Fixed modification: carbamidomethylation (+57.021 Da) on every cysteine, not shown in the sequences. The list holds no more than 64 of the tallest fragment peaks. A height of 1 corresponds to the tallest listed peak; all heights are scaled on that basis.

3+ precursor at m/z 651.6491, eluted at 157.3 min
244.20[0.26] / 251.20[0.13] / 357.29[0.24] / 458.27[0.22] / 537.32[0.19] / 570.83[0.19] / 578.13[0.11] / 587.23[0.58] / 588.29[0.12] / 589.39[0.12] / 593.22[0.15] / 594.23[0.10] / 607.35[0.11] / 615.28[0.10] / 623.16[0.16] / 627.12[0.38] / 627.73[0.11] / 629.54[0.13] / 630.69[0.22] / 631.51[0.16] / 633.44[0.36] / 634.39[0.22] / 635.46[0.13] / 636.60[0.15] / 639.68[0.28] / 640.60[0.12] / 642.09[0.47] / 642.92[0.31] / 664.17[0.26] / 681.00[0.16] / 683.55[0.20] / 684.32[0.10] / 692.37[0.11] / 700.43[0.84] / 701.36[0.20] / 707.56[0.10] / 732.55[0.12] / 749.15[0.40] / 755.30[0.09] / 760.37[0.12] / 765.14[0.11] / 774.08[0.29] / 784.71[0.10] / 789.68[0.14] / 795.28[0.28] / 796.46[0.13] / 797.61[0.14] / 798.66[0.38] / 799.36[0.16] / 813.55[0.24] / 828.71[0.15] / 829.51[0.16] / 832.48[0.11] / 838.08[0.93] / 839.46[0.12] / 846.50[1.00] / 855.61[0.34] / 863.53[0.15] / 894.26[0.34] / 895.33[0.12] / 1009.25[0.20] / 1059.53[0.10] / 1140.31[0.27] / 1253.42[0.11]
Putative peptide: DYQDAAMVDMILETLPK, probability 99%
Mods: none
Mass error: -0.8 ppm
Matched intensity: 57%
Backbone bonds with an ion: 13 of 16
Precursor neutral mass: 1951.925 Da
Annotated peaks: 244.20 is y2, 357.29 is y3, 458.27 is y4, 570.83 is b10++ or y10-H2O++, 587.23 is y5, 588.29 is y5 isotope, 593.22 is b5, 627.12 is b11++, 664.17 is b6, 681.00 is y12++, 700.43 is y6, 701.36 is y6 isotope, 774.08 is y14++, 795.28 is b7, 796.46 is b7 isotope, 798.66 is b14++, 813.55 is y7, 838.08 is y15++, 846.50 is b15-H2O++, 855.61 is b15++, 894.26 is b8, 895.33 is b8 isotope, 1009.25 is b9, 1059.53 is y9, 1140.31 is b10, 1253.42 is b11

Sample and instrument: Sample origin: Magallana gigas. Sample details: material: gill mitochondria; extract: phosphoprotein-enriched mitochondrial proteins. The proteins had been digested by trypsin. Fragmentation was done with CID. Fragment tolerance: 0.5 m/z.